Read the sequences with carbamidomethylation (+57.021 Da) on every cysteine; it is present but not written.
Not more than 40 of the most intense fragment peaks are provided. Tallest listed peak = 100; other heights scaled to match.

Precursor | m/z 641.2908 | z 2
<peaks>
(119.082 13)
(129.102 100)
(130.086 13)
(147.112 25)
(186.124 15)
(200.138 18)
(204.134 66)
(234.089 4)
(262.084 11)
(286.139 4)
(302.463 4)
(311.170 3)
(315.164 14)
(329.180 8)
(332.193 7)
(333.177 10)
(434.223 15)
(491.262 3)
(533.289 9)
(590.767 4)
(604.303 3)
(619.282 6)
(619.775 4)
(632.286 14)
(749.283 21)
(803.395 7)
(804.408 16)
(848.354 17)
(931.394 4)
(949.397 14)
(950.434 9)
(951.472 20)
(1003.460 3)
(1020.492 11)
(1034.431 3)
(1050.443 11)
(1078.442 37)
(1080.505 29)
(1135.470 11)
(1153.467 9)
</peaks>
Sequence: TCTDRDVTEGK, probability 99%
Molecular formula: C49H84N16O22S
Calculated mass: 1280.5667 Da
Bonds covered: 8 of 10
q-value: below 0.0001
Residues whose order the peaks leave open: T3-D4, R5-D6
Fragment ions:
m/z 147.112: y(1)
m/z 204.134: y(2)
m/z 333.177: y(3)
m/z 434.223: y(4)
m/z 533.289: y(5)
m/z 804.408: y(7)
m/z 1020.492: y(9)
m/z 590.767: y(10)²⁺
m/z 262.084: b(2)
m/z 749.283: b(6)
m/z 848.354: b(7)
m/z 949.397: b(8)
m/z 1078.442: b(9)
m/z 1135.470: b(10)
m/z 129.102: y(1)-H2O
m/z 130.086: y(1)-NH3
m/z 186.124: y(2)-H2O
m/z 315.164: y(3)-H2O
m/z 1003.460: y(9)-NH3
m/z 931.394: b(8)-H2O
m/z 234.089: a(2)
m/z 1050.443: a(9)
m/z 632.286: parent-H2O²⁺

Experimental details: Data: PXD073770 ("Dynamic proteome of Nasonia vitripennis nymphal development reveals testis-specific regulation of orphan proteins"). Source species: Nasonia vitripennis. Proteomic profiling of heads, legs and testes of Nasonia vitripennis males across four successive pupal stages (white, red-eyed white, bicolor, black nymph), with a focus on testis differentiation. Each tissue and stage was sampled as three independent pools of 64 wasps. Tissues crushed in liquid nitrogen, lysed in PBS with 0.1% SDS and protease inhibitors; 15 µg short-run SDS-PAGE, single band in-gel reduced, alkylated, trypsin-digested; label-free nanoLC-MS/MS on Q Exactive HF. Enzyme: trypsin. Acquisition was done on Q Exactive HF.